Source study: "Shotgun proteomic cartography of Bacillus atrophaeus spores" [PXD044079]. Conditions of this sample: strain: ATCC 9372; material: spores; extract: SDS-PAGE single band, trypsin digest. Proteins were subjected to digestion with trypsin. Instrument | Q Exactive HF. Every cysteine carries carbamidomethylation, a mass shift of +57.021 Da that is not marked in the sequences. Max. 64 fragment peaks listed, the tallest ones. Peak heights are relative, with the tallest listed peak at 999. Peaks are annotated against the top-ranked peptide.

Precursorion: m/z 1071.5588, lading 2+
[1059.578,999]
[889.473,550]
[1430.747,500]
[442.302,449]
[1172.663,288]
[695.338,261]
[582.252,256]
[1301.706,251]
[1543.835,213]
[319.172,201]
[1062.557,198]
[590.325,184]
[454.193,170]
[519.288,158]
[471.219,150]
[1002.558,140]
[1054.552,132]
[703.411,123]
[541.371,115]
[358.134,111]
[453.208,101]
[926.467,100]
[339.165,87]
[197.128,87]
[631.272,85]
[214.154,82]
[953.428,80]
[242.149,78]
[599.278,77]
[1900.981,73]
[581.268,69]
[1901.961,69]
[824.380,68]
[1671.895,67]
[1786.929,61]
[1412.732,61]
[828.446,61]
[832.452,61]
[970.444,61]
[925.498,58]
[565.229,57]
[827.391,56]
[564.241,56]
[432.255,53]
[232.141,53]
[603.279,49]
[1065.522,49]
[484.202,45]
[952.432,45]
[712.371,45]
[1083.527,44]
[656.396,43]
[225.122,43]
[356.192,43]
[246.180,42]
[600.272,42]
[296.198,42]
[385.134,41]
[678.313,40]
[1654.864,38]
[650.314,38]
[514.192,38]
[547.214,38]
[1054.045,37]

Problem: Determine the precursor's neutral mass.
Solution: (m/z − 1.00728) × 2 = 2141.103 Da.

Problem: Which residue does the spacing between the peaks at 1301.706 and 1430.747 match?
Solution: Between the peaks lies a gap of 129.041, matching glutamate (E), for which the residue mass is 129.043.

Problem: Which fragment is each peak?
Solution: 232.141 is y2 | 319.172 is y3 | 432.255 is y4 | 519.288 is y5 | 590.325 is y6 | 703.411 is y7 | 832.452 is y8 | 889.473 is y9 | 1002.558 is y10 | 1059.578 is y11 | 1172.663 is y12 | 1301.706 is y13 | 1430.747 is y14 | 1543.835 is y15 | 1671.895 is y16 | 1786.929 is y17 | 242.149 is b2 | 356.192 is b3 | 471.219 is b4 | 599.278 is b5 | 970.444 is b8 | 1083.527 is b9 | 1412.732 is y14-H2O | 1654.864 is y16-NH3 | 225.122 is b2-NH3 | 339.165 is b3-NH3 | 453.208 is b4-H2O | 454.193 is b4-NH3 | 581.268 is b5-H2O | 582.252 is b5-NH3 | 695.338 is b6-NH3 | 824.380 is b7-NH3 | 952.432 is b8-H2O | 953.428 is b8-NH3 | 1065.522 is b9-H2O | 214.154 is a2 | 1062.557 is precursor-H2O²⁺ | 358.134 is int(NDQ)

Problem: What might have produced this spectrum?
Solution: QLNDQIEEIGIGEIASISGR - high, 99%

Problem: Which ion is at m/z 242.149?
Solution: At m/z 242.149: b2, corresponding to the first 2 residues (QL), charge 1+.

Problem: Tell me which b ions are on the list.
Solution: b2, b3, b4, b5, b8 and b9.

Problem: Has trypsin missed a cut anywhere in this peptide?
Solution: Zero missed sites.

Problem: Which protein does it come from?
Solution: 2,3-bisphosphoglycerate-independent phosphoglycerate mutase (gpmI, A0ABN3ZDW6), residues 166 to 185.